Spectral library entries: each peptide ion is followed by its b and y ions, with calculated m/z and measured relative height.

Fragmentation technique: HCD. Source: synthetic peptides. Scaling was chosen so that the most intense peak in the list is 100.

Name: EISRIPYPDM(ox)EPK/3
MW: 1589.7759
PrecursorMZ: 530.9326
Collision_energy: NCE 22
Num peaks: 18
243.134 2 b2
244.166 3 y2
300.179 1 b5++
348.706 5 b6++
366.665 52 y6++
430.237 2 b7++
496.723 6 y8++
520.244 3 y4
553.265 1 y9++
599.351 4 b5
631.316 1 y10++
635.271 5 y5
674.832 27 y11++
731.374 1 y12++
732.323 100 y6
859.467 5 b7
895.387 6 y7
992.439 5 y8

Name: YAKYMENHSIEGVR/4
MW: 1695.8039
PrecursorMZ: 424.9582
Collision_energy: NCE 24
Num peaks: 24
175.119 14 y1
235.108 5 b2
274.187 4 y2
331.209 46 y3
346.488 2 b8+++
363.203 5 b3
375.499 9 b9+++
399.217 8 y7++
456.238 11 y8++
460.251 53 y4
488.242 28 y12+++
511.921 100 y13+++
519.229 9 b8++
520.760 22 y9++
526.266 7 b4
562.745 23 b9++
573.336 18 y5
586.280 23 y10++
619.287 7 b10++
660.367 16 y6
667.812 72 y11++
797.426 1 y7
900.392 2 b7
1040.512 2 y9

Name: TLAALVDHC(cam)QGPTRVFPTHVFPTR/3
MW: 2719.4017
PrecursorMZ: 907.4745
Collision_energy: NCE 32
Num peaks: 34
175.119 11 y1
215.139 67 b2
276.167 1 y2
286.176 66 b3
357.213 48 b4
373.219 9 y3
378.711 2 y6++
470.297 12 b5
477.761 3 y8++
520.288 9 y4
569.366 2 b6
619.356 5 y5
684.393 2 b7
756.415 5 y6
760.886 3 b14++
777.931 8 y13++
806.441 18 y14++
821.452 4 b8
857.463 3 y7
870.471 12 y15++
883.954 3 b16++
950.486 30 y16++
954.516 21 y8
1019.015 100 y17++
1051.534 3 b19++
1076.529 72 y18++
1101.584 9 y9
1109.541 2 b10
1126.063 64 y19++
1174.602 6 b21++
1182.605 40 y20++
1200.652 4 y10
1218.124 30 y21++
1253.642 46 y22++

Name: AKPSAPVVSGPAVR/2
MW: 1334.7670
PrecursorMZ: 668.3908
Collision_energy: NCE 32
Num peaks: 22
175.119 6 y1
200.139 20 b2
274.187 1 y2
297.192 2 b3
384.224 5 b4
441.264 27 y9++
442.277 3 y4
455.261 6 b5
476.782 12 y10++
499.299 11 y5
552.314 1 b6
568.825 72 y12++
586.331 25 y6
632.872 7 y13++
651.382 1 b7
685.399 21 y7
750.451 1 b8
784.468 8 y8
881.520 100 y9
952.557 14 y10
1039.589 16 y11
1136.642 57 y12

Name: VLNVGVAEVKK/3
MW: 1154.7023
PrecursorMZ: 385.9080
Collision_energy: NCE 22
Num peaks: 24
147.113 4 y1
187.642 1 y3++
213.160 28 b2
252.163 1 y4++
275.208 4 y2
287.682 10 y5++
327.203 11 b3
337.216 3 y6++
365.727 13 y7++
374.276 7 y3
415.261 20 y8++
426.271 2 b4
472.282 100 y9++
483.293 8 b5
503.319 9 y4
528.824 88 y10++
574.356 31 y5
582.361 2 b6
653.398 1 b7
673.424 7 y6
730.446 76 y7
782.441 1 b8
829.514 9 y8
943.557 1 y9

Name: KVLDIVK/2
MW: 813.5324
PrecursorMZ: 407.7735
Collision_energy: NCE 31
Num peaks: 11
147.113 100 y1
228.171 16 b2
246.181 57 y2
341.255 9 b3
359.265 34 y3
456.282 26 b4
474.292 25 y4
569.366 29 b5
587.376 91 y5
668.434 6 b6
686.445 82 y6

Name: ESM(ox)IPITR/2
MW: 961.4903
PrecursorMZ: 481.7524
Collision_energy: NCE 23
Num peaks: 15
175.119 1 y1
217.082 1 b2
243.655 2 y4++
276.167 3 y2
300.197 1 y5++
364.117 7 b3
373.715 3 y6++
389.251 2 y3
417.231 2 y7++
477.201 3 b4
486.303 100 y4
574.254 1 b5
599.388 9 y5
746.423 3 y6
833.455 1 y7

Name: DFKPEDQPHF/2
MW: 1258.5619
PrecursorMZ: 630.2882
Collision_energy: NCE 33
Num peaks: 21
166.086 14 y1
263.103 6 b2
303.145 33 y2
366.664 1 b6++
391.198 3 b3
400.198 78 y3
430.693 2 b7++
435.193 17 y7++
488.250 4 b4
499.241 28 y8++
528.257 6 y4
547.749 4 b9++
572.775 5 y9++
617.293 2 b5
643.283 9 y5
732.320 3 b6
772.326 5 y6
860.378 5 b7
869.379 100 y7
957.431 1 b8
997.474 4 y8